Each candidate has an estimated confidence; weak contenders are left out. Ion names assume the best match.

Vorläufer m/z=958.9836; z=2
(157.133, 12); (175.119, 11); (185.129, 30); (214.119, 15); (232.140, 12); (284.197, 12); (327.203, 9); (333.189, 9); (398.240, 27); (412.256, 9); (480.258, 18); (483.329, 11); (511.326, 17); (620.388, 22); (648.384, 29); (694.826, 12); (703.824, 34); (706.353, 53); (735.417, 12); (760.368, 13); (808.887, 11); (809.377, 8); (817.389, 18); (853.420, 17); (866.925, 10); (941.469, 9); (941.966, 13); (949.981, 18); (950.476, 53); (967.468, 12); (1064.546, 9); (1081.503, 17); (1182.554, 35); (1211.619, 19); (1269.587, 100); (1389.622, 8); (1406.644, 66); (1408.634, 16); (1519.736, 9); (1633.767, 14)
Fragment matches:
157.133  a2
175.119  y1
185.129  b2
214.119  internal-VN
232.140  y2
284.197  b3
327.203  internal-LVN
333.189  y3
398.240  b4
480.258  y4
483.329  a5
511.326  b5
620.388  a6
648.384  b6
694.826  y12-18(2+)
703.824  y12(2+)
706.353  y6
735.417  b7
760.368  y13(2+)
808.887  y14-17(2+)
817.389  y14(2+)
853.420  y7
866.925  y15(2+)
949.981  prec-18(2+)
950.476  prec-17(2+)
967.468  y8
1064.546  b10
1081.503  y9
1182.554  y10
1211.619  b11
1269.587  y11
1389.622  y12-17
1406.644  y12
1519.736  y13
1633.767  y14
Candidate sequences:
1. ALVNLHSTNNFPEFTGR [99%]
PTMs: none
Formula: C85H129N25O26
Calculated mass: 1915.9541 Da
Precursor mass error: -0.7 ppm
Explained intensity: 93%
Backbone bonds with an ion: 14 of 16
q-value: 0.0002

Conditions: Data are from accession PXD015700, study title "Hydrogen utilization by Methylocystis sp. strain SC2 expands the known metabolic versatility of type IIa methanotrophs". This one is from Methylocystis hydrogenophila. The sample: strain: SC2; material: cells. The proteins had been digested by trypsin. Recorded on Q Exactive.